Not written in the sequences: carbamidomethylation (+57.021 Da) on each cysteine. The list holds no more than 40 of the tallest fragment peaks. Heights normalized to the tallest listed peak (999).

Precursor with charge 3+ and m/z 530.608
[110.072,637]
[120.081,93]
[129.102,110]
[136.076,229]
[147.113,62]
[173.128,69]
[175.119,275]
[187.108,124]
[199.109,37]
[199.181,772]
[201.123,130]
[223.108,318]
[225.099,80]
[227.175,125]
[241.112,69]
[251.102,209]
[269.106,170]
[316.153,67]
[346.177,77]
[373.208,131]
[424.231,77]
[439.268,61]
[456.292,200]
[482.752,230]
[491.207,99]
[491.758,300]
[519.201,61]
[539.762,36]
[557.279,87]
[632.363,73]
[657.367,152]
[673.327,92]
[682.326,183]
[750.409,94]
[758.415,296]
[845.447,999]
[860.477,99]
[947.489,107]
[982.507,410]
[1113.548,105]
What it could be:
#1 IISYMHSTSNPIAR, firm
Modifications: none; Monoisotopic mass: 1588.8032 Da; Bonds covered: 8 of 13; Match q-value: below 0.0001; Protein match: Uncharacterized protein (A0A3Q7HTM2)
Annotation: y8+ = 845.447; a2+ = 199.181; H immonium = 110.072; y9+ = 982.507; int. SY-CO = 223.108; y9++ = 491.758; y7+ = 758.415; y1+ = 175.119; y9-H2O++ = 482.752; Y immonium = 136.076; int. SY = 251.102; y4+ = 456.292; y12++ = 682.326; int. MH = 269.106; y6+ = 657.367; int. IS = 201.123; b2+ = 227.175; y10+ = 1113.548; y10++ = 557.279; int. HS = 225.099; int. IS-CO = 173.128; int. MH-CO = 241.112; int. SYMH = 519.201; y4-NH3+ = 439.268

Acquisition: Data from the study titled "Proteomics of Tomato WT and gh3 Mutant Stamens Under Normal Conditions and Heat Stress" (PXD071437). The sample is from Solanum lycopersicum. Proteomes of tomato Micro-Tom wild type and gh3 mutant stamens are compared. Stamens from 10 mm buds were sampled under normal conditions and after 5 days of heat stress. The design tests genotype and heat effects. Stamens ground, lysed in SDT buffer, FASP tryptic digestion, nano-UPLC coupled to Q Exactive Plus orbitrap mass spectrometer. Conditions of this sample: strain: Micro-Tom; material: stamens from 10 mm floral buds. Protease used: trypsin.